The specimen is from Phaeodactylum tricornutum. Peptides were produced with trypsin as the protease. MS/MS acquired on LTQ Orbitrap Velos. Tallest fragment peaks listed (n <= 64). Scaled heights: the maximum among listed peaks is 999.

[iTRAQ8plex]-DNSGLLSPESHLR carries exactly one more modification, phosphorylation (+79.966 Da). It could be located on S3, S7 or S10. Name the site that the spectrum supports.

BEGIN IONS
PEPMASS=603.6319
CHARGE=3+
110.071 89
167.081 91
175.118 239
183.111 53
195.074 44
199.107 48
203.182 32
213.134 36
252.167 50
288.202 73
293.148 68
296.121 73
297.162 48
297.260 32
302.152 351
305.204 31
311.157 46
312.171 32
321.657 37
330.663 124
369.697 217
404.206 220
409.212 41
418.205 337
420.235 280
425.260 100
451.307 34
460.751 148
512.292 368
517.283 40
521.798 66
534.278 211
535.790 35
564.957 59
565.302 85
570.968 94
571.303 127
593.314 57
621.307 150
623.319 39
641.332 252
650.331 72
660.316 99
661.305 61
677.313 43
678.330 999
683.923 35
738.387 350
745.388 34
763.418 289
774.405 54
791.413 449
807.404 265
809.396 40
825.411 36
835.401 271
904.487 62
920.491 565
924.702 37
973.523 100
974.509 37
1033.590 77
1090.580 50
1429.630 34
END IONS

A fit to y4 at 512.292, y5 at 641.332 and y6 at 738.387 is obtained with S7 and not with S10. The observation of b3 at 621.307, b4 at 678.330 and b5 at 791.413 is consistent with S7 and inconsistent with S3. site: S7 | peptide: [iTRAQ8plex]-DNSGLLS[Phospho]PESHLR.

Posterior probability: 99%
Annotated peaks:
H immonium 110.071
y1 175.118
y3++ 213.134
y2 288.202
y5-H2O++ 312.171
y6++ 369.697
y7-H3PO4++ 404.206
b1 420.235
y3 425.260
y8-H3PO4++ 460.751
y4 512.292
y9-H3PO4++ 517.283
b2 534.278
prec-H3PO4+++ 570.968
prec-H3PO4+++ M+1 571.303
a3 593.314
b3 621.307
y5-H2O 623.319
y5 641.332
b4-H2O 660.316
b4-NH3 661.305
b4 678.330
y6 738.387
a5 763.418
b5 791.413
y7-H3PO4 807.404
b6 904.487
y8-H3PO4 920.491
b7-H3PO4 973.523
y9-H3PO4 1033.590
y10-H3PO4 1090.580